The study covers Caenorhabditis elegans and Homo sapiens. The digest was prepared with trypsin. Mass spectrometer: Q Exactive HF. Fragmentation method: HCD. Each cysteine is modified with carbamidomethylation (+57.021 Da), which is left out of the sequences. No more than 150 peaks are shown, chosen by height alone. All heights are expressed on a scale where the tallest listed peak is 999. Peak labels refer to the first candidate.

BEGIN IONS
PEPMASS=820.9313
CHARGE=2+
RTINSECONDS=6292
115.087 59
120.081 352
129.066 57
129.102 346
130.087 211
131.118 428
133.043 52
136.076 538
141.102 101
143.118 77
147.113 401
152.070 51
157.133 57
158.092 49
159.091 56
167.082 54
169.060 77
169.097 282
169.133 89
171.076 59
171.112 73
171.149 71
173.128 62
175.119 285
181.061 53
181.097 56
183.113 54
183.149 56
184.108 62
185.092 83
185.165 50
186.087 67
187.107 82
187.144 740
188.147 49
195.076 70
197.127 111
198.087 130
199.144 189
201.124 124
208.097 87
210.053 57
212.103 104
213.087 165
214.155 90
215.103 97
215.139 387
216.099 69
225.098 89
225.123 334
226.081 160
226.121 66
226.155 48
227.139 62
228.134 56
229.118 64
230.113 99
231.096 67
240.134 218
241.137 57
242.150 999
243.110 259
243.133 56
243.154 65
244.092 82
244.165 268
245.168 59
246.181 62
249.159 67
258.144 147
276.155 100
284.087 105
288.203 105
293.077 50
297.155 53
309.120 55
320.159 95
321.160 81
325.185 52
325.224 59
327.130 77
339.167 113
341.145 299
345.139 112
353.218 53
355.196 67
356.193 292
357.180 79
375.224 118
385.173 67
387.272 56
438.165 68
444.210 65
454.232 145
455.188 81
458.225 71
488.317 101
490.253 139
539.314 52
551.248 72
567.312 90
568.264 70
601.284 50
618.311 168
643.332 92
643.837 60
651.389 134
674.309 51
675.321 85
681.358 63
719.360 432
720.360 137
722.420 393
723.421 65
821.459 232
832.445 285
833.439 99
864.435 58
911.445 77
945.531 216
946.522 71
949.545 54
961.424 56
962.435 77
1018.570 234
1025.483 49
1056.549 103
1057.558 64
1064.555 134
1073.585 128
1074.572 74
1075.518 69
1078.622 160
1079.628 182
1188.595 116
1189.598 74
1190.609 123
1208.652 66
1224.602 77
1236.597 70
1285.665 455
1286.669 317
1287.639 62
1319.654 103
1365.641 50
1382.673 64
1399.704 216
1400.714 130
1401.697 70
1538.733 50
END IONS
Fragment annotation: 129.102 [y1-H2O]; 130.087 [y1-NH3]; 147.113 [y1]; 214.155 [a2]; 225.123 [b2-NH3]; 242.150 [b2]; 243.154 [b2 isotope]; 258.144 [y2-H2O]; 276.155 [y2]; 327.130 [NPD internal]; 339.167 [b3-NH3]; 341.145 [PDQ internal]; 345.139 [TQD internal]; 356.193 [b3]; 357.180 [DQL internal]; 375.224 [y3]; 444.210 [TQDV internal]; 454.232 [PDQL internal]; 455.188 [QNPD internal]; 458.225 [LTQD internal]; 490.253 [y4]; 551.248 [b5-NH3]; 567.312 [PDQLL internal]; 568.264 [b5]; 601.284 [y5-NH3]; 618.311 [y5]; 643.332 [y11++]; 643.837 [y11++ isotope]; 719.360 [y6]; 720.360 [y6 isotope]; 832.445 [y7]; 945.531 [y8]; 1056.549 [y9-NH3]; 1057.558 [y9-NH3 isotope]; 1073.585 [y9]; 1188.595 [y10]; 1189.598 [y10 isotope]; 1285.665 [y11]; 1286.669 [y11 isotope]; 1382.673 [y12-NH3]; 1399.704 [y12]; 1400.714 [y12 isotope]
Candidates:
#1 IQNPDQLLTQDVEK (0.99)
PTMs: none | Calculated monoisotopic mass: 1639.8417 Da | Bond coverage: 12 of 13 | Protein: ABC transporter domain-containing protein (pmp-1, Q18597) | Position in protein: 190-203 | Species: Caenorhabditis elegans